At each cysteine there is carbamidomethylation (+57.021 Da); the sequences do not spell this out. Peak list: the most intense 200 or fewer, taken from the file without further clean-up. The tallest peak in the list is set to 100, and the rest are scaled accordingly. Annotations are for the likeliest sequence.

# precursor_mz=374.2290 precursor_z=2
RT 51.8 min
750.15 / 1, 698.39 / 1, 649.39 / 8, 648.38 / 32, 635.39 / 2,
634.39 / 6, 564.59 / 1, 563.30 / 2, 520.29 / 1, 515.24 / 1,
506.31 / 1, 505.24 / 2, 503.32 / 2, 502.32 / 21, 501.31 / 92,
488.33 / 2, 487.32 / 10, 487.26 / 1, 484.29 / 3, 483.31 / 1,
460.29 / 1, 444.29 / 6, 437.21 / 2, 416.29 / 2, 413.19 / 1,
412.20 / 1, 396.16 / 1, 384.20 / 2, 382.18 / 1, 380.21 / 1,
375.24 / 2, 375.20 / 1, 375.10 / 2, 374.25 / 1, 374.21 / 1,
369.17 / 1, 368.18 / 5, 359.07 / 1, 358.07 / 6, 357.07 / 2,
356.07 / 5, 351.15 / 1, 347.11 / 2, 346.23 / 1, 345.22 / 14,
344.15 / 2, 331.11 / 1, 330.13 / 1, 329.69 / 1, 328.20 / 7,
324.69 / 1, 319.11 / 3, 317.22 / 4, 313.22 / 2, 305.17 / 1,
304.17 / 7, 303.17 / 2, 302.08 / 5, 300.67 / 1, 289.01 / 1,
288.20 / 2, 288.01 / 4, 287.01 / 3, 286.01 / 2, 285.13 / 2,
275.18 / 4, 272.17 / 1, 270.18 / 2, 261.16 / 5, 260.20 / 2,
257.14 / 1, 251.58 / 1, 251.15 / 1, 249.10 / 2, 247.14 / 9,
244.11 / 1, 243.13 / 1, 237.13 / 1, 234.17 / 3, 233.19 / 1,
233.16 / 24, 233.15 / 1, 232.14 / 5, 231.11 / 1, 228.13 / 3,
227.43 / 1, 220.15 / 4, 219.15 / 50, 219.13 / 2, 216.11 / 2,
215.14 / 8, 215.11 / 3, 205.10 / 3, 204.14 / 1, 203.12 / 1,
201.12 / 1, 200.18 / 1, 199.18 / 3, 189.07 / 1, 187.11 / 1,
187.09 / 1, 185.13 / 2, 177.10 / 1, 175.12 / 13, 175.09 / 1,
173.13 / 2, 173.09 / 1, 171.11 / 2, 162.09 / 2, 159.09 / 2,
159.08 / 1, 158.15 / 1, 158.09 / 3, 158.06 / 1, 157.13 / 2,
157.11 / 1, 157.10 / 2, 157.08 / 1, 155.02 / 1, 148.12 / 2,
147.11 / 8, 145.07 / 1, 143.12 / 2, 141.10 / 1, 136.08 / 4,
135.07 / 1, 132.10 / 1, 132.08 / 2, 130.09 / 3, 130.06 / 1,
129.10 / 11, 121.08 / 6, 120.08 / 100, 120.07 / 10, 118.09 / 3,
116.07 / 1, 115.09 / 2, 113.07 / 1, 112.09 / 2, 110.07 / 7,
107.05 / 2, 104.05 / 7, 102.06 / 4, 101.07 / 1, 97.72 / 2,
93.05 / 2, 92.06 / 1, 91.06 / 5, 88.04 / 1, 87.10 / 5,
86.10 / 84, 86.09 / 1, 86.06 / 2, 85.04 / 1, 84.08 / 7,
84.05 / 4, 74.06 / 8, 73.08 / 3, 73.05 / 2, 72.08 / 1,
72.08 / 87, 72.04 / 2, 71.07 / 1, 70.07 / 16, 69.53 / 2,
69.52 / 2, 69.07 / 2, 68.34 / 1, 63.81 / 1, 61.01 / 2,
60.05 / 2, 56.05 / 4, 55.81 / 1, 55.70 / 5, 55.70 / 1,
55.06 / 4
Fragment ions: immonium V = 72.08, immonium V iso1 = 73.08, immonium L/I = 86.10, immonium L/I iso1 = 87.10, immonium R-17 = 112.09, immonium F = 120.08, immonium F iso1 = 121.08, GV-28 internal = 129.10, LG-28 internal = 143.12, GV internal = 157.10, y1-18 = 157.11, y1-17 = 158.09, LG internal = 171.11, y1 = 175.12, FG-28 internal = 177.10, FG internal = 205.10, y2-17 = 215.11, a2 = 219.15, a2 iso1 = 220.15, y2 = 232.14, b2 = 247.14, GVL internal = 270.18, b3 = 304.17, b3 iso1 = 305.17, y6(2+) = 324.69, y3-17 = 328.20, y3 = 345.22, y3 iso1 = 346.23, y4 = 444.29, y5-17 = 484.29, y5 = 501.31, y5 iso1 = 502.32, y5 iso2 = 503.32, y6 = 648.38, y6 iso1 = 649.39
Ranking: {"VFGVLGR": "99%"}
Mods: none; Elemental formula: C35H58N10O8; Theoretical neutral mass: 746.4439 Da; Error: -0.6 ppm; Protein match: Bifunctional epoxide hydrolase 2 (EPHX2, P34913); Residues: 19-25; Species: Homo sapiens; Precursor neutral mass: 746.443 Da; Stretches of unproven order: none

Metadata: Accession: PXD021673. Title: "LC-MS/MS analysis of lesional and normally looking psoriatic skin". The sample comes from Homo sapiens. Experimental condition: material: healthy skin; clinical group: healthy volunteer. Protein cleavage by trypsin. Peptides were fragmented with HCD and the spectra were recorded on Q Exactive.